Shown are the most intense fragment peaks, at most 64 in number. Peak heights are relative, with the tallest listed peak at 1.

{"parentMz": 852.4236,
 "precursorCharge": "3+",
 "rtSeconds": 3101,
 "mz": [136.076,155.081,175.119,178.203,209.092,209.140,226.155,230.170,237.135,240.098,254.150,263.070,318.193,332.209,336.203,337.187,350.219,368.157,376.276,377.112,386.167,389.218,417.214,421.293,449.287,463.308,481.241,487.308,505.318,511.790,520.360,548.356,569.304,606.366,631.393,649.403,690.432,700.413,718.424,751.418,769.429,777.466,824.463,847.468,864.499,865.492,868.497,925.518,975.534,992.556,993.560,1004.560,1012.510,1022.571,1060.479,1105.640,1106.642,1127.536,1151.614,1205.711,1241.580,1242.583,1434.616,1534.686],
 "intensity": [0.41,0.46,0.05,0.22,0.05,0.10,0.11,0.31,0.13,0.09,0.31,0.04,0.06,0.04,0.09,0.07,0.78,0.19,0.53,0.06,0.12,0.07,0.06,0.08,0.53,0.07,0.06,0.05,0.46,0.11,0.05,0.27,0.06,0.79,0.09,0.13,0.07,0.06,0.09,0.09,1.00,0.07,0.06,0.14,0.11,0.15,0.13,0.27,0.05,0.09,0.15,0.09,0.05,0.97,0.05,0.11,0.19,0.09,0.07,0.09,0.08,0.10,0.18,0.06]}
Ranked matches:
1) VIHVVTSEM[Oxidation]DNYEPGVYTEK[TMT6plex] (0.99)
Modified residues: oxidation on M9 and a TMT 6/10/11-plex tag on K20
Mass error: +1.0 ppm
Matched intensity: 77%
Cleavages seen: 15 of 19
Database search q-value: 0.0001
Source protein: Catenin alpha-1 (Ctnna1, P26231)
Taxon: Mus musculus
Peak identities:
376.276  y1
505.318  y2
606.366  y3
769.429  y4
868.497  y5
925.518  y6
1022.571  y7
511.790  y7++
1151.614  y8
350.219  b3
449.287  b4
548.356  b5
649.403  b6
1012.510  b9
1127.536  b10
1241.580  b11
487.308  y2-H2O
751.418  y4-H2O
1004.560  y7-H2O
332.209  b3-H2O
631.393  b6-H2O
718.424  b7-H2O
847.468  b8-H2O
421.293  a4
520.360  a5
155.081  internal PG
209.140  internal HV-CO
237.135  internal HV
254.150  internal PGV
263.070  internal M[Oxidation]D
336.203  internal HVV
377.112  internal M[Oxidation]DN
417.214  internal PGVY
136.076  Imm-Y
230.170  tag ion
1242.583  b11 13C

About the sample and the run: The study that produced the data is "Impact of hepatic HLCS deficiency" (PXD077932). Sample from Mus musculus. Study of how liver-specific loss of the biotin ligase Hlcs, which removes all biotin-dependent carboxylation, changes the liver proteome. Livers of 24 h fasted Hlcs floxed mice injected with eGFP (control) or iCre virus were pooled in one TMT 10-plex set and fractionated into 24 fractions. Liver lysed in 8 M urea/TEAB, digested with LysC and trypsin, TMT 10-plex labelled, basic pH reverse-phase fractionation into 24 fractions, each run 2 h on Easy nLC 1200 with Orbitrap Fusion Lumos, HCD MS2. Sample details: run type: fraction series; material: liver; genotype: Hlcs floxed; time: 24 h fasted; tmt mix: eGFP-injected control and iCre-injected Hlcs liver knockout; fraction: 19. The sample was digested using trypsin. Fragmentation: HCD; instrument: Orbitrap Fusion Lumos.